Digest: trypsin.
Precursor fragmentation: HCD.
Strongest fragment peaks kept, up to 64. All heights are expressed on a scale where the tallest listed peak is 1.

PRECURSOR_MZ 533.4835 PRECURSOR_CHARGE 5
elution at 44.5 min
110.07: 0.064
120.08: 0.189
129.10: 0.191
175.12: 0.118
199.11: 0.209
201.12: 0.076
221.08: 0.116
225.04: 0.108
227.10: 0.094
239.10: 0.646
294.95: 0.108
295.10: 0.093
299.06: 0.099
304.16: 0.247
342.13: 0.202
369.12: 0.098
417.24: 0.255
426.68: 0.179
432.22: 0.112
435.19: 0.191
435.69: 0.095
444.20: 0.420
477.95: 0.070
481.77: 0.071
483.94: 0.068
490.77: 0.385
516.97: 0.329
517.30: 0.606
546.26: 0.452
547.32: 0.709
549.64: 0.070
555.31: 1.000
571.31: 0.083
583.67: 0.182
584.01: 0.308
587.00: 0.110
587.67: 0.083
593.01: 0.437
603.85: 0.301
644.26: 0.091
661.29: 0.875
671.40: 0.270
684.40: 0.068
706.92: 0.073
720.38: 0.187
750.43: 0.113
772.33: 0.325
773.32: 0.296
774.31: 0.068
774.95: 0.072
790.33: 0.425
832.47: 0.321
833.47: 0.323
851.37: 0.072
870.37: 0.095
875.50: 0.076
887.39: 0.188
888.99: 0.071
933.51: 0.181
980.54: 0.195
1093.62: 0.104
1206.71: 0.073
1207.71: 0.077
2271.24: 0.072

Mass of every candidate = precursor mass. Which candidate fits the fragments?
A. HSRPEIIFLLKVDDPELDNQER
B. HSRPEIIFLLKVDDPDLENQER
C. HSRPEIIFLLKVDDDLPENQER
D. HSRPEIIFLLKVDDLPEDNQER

It is D, HSRPEIIFLLKVDDLPEDNQER. Tally of matched b and y ions: 19 for A, 18 for B, 17 for C and 22 for D.

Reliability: 0.99
Interpreted peaks:
y1	175.12
y2	304.16
y3	432.22
y4	546.26
y5	661.29
y6	790.33
y7	887.39
y7++	444.20
b6	720.38
b7	833.47
b7++	417.24
b8	980.54
b8++	490.77
b9	1093.62
b9++	547.32
b10	1206.71
b10++	603.85
b13++	774.95
b13+++	516.97
b14++	832.47
b14+++	555.31
b15+++	593.01
y5-NH3	644.26
y6-H2O	772.33
y6-NH3	773.32
y7-NH3	870.37
y7-H2O++	435.19
y7-NH3++	435.69
b8-H2O++	481.77
internal-PE-CO	199.11
internal-PE	227.10
internal-PED	342.13
imm. H	110.07
imm. F	120.08
b13+++ isotope	517.30
b10 isotope	1207.71